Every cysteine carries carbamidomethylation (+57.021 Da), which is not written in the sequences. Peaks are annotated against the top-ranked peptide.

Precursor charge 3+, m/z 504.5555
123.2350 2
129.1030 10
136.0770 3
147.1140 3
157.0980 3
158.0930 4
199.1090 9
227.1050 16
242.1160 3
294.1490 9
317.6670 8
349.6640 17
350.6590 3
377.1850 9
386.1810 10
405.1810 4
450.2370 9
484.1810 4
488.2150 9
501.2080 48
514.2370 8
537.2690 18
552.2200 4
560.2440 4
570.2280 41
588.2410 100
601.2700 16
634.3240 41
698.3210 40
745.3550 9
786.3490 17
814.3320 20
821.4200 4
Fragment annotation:
ion	m/z
y1 +K	147.11
y2 +M[+15.9949]	294.15
y4 +GY	514.24
y5 +S	601.27
y6 +P	698.32
y6 2+	349.66
b2 2+ +RN	136.08
b3 +D	386.18
b4 +D	501.21
b5 +S	588.24
b7 +PE	814.33
y1-H2O	129.10
y4-CH4SO	450.24
y5-CH4SO	537.27
y6-CH4SO	634.32
y6-CH4SO 2+	317.67
y7-H2O 2+	405.18
b4-NH3	484.18
b5-H2O	570.23
a5	560.24
int(PE-CO)	199.11
int(PE)	227.11
int(PSG)	242.12
Matches:
1. RNDDSPEPSGYM[+15.9949]K (99%)
Modified residues: oxidation on M12
Monoisotopic mass: 1510.6358 Da
Mass error: +5.8 ppm
Bond coverage: 9 of 12
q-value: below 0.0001

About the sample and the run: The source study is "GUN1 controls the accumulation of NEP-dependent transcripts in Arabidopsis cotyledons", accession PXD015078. Species: Arabidopsis thaliana. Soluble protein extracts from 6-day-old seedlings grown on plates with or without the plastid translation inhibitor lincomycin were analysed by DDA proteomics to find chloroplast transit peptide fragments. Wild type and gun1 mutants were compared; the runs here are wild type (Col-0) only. Sample details: strain: Col-0; genotype: wild type; material: seedlings (cotyledons); treatment: lincomycin; time: 6 days after sowing; extract: soluble protein fraction. Proteolysis: trypsin. Mass spectrometer: Q Exactive.